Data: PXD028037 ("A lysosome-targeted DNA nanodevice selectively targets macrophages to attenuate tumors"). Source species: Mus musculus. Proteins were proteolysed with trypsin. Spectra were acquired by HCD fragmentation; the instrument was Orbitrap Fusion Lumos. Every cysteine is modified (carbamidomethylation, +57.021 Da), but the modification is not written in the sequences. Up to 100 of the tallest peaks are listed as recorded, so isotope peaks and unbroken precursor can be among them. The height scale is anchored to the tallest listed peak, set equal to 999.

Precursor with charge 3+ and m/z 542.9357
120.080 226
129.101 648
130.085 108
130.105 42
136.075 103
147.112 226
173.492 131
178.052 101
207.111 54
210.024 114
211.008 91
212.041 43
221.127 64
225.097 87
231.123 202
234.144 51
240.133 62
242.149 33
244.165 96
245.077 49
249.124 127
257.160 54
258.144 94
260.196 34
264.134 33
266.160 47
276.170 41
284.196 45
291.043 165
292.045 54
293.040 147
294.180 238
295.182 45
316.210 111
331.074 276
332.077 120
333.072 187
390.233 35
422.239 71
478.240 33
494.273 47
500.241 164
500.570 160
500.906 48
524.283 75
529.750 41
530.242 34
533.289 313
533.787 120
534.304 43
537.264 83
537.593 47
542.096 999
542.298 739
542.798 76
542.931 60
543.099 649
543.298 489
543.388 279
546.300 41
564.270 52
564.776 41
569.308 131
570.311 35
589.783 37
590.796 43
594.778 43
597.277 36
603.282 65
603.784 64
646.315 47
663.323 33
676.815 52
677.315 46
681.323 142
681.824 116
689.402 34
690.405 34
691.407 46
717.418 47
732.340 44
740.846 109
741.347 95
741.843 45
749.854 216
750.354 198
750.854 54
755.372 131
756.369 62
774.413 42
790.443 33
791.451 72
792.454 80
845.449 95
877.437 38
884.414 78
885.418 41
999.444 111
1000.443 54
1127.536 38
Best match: KHSFKDEGEFFQK
Reliability: near certain
Modifications: none | Monoisotopic mass: 1625.7838 Da | Mass error: +0.9 ppm | Bonds covered: 10 of 12 | Measured neutral mass: 1625.785 Da | Order taken from the database: S3-F4, G8-E9
Ion assignments: 129.101 = y1-H2O, 147.112 = y1, 120.080 = immonium F, 749.854 = y12++, 750.354 = y12++ isotope, 681.323 = y11++, 569.308 = y4, 755.372 = y6, 681.824 = y11++ isotope, 999.444 = y8, 740.846 = b12++, 130.085 = y1-NH3, 741.347 = b12++ isotope, 258.144 = y2-NH3, 537.264 = p-NH3+++, 884.414 = y7, 422.239 = y3, 603.282 = b10++, 603.784 = b10++ isotope, 756.369 = y6 isotope, 750.854 = y12++ 2nd isotope, 1000.443 = y8 isotope, 257.160 = y2-H2O, 564.270 = y9++, 676.815 = b11++, 266.160 = b2, 537.593 = p-NH3+++ isotope, 677.315 = b11++ isotope, 741.843 = b12++ 2nd isotope, 732.340 = b12-NH3++, 594.778 = b10-NH3++, 130.105 = y1-H2O isotope, 885.418 = y7 isotope, 564.776 = y9++ isotope, 529.750 = b9++, 1127.536 = y9, 570.311 = y4 isotope